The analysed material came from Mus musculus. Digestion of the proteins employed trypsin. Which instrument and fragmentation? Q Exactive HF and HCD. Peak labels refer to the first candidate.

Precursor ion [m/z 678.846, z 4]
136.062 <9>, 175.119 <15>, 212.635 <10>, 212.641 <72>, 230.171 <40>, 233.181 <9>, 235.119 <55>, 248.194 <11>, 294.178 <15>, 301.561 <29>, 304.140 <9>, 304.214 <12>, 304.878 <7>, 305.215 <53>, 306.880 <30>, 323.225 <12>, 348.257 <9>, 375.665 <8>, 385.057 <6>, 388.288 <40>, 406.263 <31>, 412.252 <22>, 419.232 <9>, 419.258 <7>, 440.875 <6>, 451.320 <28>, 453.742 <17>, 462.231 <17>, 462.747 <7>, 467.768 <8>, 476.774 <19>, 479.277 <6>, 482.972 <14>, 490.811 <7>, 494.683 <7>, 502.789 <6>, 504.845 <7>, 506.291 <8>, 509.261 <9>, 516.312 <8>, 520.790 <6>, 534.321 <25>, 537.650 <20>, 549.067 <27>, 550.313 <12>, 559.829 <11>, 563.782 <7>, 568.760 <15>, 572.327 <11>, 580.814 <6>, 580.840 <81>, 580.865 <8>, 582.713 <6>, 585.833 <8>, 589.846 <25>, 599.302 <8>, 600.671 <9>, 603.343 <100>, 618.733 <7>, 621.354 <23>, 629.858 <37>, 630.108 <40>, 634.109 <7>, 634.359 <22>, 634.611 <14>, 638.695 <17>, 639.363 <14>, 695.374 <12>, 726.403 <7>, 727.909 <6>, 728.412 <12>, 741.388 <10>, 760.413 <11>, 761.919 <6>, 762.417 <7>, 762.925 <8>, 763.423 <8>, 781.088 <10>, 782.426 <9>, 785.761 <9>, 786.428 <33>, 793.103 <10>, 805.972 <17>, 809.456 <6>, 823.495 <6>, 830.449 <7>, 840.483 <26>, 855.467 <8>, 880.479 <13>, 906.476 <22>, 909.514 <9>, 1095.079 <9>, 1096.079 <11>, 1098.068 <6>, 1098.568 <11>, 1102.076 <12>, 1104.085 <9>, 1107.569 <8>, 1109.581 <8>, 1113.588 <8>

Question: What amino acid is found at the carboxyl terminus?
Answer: K (lysine).

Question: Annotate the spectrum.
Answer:
  451.320 y1
  304.214 y2^2+
  823.495 y4
  412.252 y4^2+
  476.774 y5^2+
  805.972 y8^2+
  537.650 y8^3+
  406.263 b1
  534.321 b2
  467.768 y5-H2O^2+
  840.483 y9-H3PO4^2+
  516.312 b2-H2O
  603.343 b3-H3PO4
  419.232 b5-H3PO4^2+
  305.215 tag ion

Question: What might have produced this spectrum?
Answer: (+304.21)-TQS(+79.97)PHS(+79.97)PK(+304.21)EESERK(+304.21)
Conf.: 99%

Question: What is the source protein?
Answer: Rho GTPase-activating protein 21 (Arhgap21, Q6DFV3), residues 1088 to 1101.

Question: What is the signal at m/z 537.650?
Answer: mz=537.650; ion=y8^3+; description=the last 8 residues (PKEESERK), charge 3+